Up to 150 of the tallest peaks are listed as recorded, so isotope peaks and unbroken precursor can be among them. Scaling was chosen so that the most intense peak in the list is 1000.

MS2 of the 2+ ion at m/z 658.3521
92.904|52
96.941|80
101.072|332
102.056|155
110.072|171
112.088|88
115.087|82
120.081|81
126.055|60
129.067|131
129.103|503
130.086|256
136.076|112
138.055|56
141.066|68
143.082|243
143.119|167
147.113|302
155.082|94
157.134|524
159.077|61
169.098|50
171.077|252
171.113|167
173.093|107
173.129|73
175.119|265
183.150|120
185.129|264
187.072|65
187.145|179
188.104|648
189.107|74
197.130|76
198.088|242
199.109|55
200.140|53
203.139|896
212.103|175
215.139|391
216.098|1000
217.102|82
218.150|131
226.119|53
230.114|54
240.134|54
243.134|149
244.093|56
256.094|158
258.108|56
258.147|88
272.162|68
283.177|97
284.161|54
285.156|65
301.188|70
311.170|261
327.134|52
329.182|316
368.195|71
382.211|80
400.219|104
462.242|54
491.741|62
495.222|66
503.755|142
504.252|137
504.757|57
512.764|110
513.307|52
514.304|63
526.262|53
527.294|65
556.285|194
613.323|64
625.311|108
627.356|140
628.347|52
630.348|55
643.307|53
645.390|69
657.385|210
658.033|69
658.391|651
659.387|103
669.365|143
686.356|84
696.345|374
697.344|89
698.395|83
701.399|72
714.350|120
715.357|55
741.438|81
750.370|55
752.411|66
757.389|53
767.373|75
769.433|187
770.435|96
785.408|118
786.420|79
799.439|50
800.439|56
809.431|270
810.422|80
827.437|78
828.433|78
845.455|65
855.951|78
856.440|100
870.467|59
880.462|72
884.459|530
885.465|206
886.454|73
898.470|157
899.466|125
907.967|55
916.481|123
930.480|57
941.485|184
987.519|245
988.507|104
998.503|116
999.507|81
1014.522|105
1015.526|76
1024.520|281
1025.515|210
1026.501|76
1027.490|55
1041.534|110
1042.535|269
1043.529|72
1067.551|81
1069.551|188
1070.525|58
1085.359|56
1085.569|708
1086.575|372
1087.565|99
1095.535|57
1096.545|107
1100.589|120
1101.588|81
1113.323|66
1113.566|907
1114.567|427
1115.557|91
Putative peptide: NTLAARAADGTALA (99%)
Modifications: none; Formula: C54H94N18O20; Monoisotopic mass: 1314.6892 Da; Mass error: +0.4 ppm; Share of listed intensity explained: 51%; Bonds covered: 11 of 13; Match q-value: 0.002; Protein match: Multifunctional fusion protein (rplJL, A0A0K2G9H7); Location: 55-68; Protein's organism: Nitrospira moscoviensis; Observed mass: 1314.690 Da; Termini: one end was not made by the enzyme
Peak assignments: 112.088: Imm-R-17, 115.087: AA-28 internal, 141.066: GT-18 internal, 143.082: AA internal, 155.082: TA-18 internal, 159.077: GT internal, 173.093: TA internal, 185.129: y2-18, 187.072: AD internal, 187.145: TL-28 internal, 188.104: a2, 189.107: a2 M+1, 197.130: TL-18 internal, 198.088: b2-18, 203.139: y2, 212.103: GTA-18 internal, 215.139: TL internal, 216.098: b2, 217.102: b2 M+1, 230.114: GTA internal, 244.093: ADG internal, 258.108: AAD internal, 301.188: a3, 311.170: b3-18, 329.182: b3, 382.211: b4-18, 400.219: b4, 462.242: b10-18(2+), 512.764: b11-18(2+), 627.356: b6, 698.395: b7, 741.438: a8, 752.411: b8-17, 769.433: b8, 770.435: b8 M+1, 827.437: y9-18, 828.433: y9-18 M+1, 845.455: y9, 884.459: b9, 885.465: b9 M+1, 898.470: y10-18, 899.466: y10-18 M+1, 916.481: y10, 941.485: b10, 987.519: y11, 1024.520: b11-18, 1025.515: b11-18 M+1, 1042.535: b11, 1085.569: a12, 1086.575: a12 M+1, 1096.545: b12-17, 1113.566: b12, 1114.567: b12 M+1

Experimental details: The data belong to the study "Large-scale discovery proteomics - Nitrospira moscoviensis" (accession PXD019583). The material is from Nitrospira moscoviensis. Protease for the digest: trypsin. Measured on Q Exactive.